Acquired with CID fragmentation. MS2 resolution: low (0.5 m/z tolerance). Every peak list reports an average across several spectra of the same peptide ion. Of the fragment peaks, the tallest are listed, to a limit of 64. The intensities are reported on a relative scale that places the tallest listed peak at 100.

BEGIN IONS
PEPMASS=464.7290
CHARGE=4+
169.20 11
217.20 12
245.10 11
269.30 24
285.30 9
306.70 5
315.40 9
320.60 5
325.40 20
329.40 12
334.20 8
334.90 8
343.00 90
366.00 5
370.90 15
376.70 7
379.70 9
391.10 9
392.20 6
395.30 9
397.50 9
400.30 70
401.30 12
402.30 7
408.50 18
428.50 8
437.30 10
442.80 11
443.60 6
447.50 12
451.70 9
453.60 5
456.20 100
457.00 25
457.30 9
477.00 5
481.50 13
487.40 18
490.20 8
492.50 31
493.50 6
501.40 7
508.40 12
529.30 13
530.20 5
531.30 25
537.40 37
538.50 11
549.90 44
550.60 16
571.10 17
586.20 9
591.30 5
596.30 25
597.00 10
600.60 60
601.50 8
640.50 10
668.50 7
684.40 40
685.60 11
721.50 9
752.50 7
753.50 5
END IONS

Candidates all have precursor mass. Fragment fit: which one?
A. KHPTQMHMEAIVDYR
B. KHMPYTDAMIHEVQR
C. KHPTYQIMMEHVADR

Choice B, KHMPYTDAMIHEVQR.

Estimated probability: 99%
Matched peaks:
600.60  y10^2+
549.90  y9^2+
492.50  y8^2+
531.30  y4
329.40  b5^2+
437.30  b7^2+
379.70  b6^2+
334.90  y5^2+
668.50  y5
591.30  y10-H2O^2+